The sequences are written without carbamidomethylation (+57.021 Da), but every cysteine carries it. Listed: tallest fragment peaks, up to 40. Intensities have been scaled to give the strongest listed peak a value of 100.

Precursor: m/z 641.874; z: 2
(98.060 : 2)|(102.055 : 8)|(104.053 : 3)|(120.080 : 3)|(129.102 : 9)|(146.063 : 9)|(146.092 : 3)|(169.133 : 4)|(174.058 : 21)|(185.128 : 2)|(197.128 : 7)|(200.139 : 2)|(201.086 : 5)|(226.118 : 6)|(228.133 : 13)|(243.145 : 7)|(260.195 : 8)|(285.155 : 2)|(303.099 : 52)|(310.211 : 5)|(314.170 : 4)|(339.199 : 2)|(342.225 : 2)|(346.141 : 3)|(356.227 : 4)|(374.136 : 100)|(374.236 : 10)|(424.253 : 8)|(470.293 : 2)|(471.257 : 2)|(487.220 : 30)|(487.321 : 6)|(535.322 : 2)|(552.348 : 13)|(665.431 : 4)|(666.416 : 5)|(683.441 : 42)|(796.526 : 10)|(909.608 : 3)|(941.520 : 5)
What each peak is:
102.055 → imm. E
104.053 → imm. M
146.063 → a1
169.133 → int PV-CO
174.058 → b1
185.128 → int AL
197.128 → int PV
200.139 → int IN-CO
201.086 → int EA
228.133 → int IN
243.145 → int NK
260.195 → y2
303.099 → b2
310.211 → int IPV
314.170 → int EAL
342.225 → y6++
346.141 → a3
356.227 → y3-H2O
374.136 → b3
374.236 → y3
424.253 → int PVIN
470.293 → y4-NH3
487.220 → b4
487.321 → y4
552.348 → int PVINK
666.416 → y6-NH3
683.441 → y6
796.526 → y7
909.608 → y8
Leading candidate: (ac)-MEALIPVINKL
Estimated probability: 0.99
Lower-ranked matches: nothing close
Elemental formula: C59H103N13O16S
Calculated monoisotopic mass: 1281.7366 Da
Matched intensity: 90%
Protein match: Dynamin-1-like protein (DNM1L, O00429)
Position in protein: 1-11
Organism: Homo sapiens
Stretches of unproven order: P6-V7, K10-L11

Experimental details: The analysed material came from Homo sapiens. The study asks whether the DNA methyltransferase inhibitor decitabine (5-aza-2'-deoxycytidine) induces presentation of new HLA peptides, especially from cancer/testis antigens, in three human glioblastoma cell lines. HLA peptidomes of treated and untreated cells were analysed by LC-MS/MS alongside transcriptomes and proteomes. The spectra were recorded with HCD fragmentation.